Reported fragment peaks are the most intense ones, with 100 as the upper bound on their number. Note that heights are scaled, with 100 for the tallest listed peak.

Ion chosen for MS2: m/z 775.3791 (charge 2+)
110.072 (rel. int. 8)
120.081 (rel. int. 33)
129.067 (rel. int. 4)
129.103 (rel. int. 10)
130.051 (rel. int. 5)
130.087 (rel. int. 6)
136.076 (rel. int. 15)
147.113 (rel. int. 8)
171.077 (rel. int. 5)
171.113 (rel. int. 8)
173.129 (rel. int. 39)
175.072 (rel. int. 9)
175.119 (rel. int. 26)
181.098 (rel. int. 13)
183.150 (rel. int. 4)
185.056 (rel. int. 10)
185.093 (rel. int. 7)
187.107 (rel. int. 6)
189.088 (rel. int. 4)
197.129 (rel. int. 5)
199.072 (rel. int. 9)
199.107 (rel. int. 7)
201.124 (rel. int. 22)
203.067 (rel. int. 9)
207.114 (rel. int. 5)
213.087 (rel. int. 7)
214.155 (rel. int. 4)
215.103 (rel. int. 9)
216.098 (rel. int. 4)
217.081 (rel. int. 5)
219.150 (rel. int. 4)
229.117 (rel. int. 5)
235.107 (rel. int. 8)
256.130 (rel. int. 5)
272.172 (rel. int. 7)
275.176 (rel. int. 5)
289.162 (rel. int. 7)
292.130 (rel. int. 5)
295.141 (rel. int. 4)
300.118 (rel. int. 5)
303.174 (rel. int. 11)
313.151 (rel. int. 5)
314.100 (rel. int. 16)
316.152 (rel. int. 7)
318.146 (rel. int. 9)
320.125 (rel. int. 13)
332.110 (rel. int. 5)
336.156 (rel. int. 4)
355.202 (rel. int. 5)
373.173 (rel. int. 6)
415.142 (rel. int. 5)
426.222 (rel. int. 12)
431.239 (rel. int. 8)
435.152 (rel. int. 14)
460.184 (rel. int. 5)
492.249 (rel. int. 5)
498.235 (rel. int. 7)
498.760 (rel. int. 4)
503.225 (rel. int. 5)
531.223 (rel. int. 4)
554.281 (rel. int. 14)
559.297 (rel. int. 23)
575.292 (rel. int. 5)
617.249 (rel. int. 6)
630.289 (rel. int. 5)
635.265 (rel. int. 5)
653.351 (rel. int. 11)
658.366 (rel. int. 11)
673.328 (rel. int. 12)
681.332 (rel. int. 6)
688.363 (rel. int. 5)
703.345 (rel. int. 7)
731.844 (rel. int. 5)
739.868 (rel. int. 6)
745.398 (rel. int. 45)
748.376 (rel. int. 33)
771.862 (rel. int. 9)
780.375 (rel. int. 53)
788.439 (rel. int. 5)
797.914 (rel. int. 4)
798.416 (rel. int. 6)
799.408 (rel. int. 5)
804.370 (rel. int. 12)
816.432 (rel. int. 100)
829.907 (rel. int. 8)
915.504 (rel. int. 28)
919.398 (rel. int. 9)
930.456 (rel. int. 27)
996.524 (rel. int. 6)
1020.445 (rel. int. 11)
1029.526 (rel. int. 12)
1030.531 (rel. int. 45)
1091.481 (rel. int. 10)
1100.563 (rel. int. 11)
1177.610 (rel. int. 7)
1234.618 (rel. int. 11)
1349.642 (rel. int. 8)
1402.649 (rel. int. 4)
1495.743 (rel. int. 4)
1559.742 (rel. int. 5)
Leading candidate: SLDGFDVASVQQQR
Posterior probability: 0.90
Theoretical neutral mass: 1548.7532 Da; Mass error: -6.2 ppm; Intensity explained: 45%; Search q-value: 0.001; Species: Homo sapiens; Observed mass: 1548.744 Da; Termini: one end was not made by the enzyme; Residues whose order the peaks leave open: S1-L2
Ion assignments:
ion	m/z
y1	175.119
y2	303.174
y3	431.239
y4	559.297
y5	658.366
y6	745.398
y7	816.432
y8	915.504
y9	1030.531
y10	1177.610
y11	1234.618
y12	1349.642
b2	201.124
b3	316.152
b4	373.173
b6	635.265
y7-H2O	798.416
y7-NH3	799.408
a2	173.129
int VA	171.113
int SV	187.107
int DV	215.103
int LD	229.117
int DGF	320.125
int DGFD	435.152
F immonium	120.081

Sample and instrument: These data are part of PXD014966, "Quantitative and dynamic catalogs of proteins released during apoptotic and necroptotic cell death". The sample under study is from Homo sapiens. Experimental condition: time: 7 h; method: label-free. Protein cleavage by trypsin. The fragments were produced by HCD.